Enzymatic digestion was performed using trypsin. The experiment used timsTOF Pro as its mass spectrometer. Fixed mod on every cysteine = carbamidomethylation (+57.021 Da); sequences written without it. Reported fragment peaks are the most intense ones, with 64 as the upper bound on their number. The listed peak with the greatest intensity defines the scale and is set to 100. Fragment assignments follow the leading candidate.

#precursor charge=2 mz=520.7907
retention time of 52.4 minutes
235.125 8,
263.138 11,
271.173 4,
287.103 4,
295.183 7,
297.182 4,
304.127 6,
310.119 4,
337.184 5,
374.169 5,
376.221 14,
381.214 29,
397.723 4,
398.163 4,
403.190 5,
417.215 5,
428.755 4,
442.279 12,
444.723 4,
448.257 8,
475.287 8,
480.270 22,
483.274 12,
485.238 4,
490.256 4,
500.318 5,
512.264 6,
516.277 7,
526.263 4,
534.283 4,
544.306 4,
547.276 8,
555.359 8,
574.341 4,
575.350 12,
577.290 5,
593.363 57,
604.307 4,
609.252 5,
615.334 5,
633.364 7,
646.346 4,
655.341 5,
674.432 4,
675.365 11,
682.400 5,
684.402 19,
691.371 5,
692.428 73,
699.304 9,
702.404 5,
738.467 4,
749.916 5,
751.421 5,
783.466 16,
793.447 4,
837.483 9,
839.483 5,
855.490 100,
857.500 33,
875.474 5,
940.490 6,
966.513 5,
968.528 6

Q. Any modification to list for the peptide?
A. The answer is no.

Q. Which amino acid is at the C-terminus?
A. Lysine (K).

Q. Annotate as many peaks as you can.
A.
263.14: internal YV
297.18: y5++
376.22: internal YVL
381.21: y3+
475.29: internal YVLV
480.27: y4+
483.27: y8-H2O++
575.35: y5-H2O+
593.36: y5+
674.43: y6-H2O+
692.43: y6+
837.48: y7-H2O+
855.49: y7+
966.51: y8-NH3+

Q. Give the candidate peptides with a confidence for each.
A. GQYVLVSFK
Estimated confidence: 98%

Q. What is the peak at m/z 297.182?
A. For m/z 297.182, the assignment is y5++: the last 5 residues (LVSFK), charge 2+.